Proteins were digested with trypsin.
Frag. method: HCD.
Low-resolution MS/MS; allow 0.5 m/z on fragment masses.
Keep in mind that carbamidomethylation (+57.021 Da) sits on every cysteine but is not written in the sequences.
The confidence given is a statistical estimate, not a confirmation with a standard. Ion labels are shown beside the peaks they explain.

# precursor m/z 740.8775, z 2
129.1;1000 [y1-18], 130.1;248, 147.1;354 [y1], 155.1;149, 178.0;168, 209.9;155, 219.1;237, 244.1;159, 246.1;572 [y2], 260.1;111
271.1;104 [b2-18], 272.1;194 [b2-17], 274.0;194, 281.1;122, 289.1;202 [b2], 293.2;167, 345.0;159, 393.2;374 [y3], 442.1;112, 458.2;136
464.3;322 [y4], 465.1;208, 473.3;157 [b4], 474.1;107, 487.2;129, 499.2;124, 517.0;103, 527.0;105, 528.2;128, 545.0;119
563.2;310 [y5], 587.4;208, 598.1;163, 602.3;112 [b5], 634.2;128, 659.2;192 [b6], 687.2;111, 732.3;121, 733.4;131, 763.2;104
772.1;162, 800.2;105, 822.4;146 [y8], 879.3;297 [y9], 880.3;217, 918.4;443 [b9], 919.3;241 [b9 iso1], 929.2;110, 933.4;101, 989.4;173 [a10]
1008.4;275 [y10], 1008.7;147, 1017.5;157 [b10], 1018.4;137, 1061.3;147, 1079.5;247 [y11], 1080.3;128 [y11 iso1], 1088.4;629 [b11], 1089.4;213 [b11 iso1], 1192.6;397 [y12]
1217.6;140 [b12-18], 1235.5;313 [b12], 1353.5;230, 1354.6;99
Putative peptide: KCLAEGSGDVAFVK (0.99)
Modifications: only the fixed ones; Elemental formula: C64H105N17O21S; Precursor mass error: +0.9 ppm; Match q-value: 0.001; Specificity: one end was not made by the enzyme; Order not fixed by the main ion series: K1-C2, S7-D9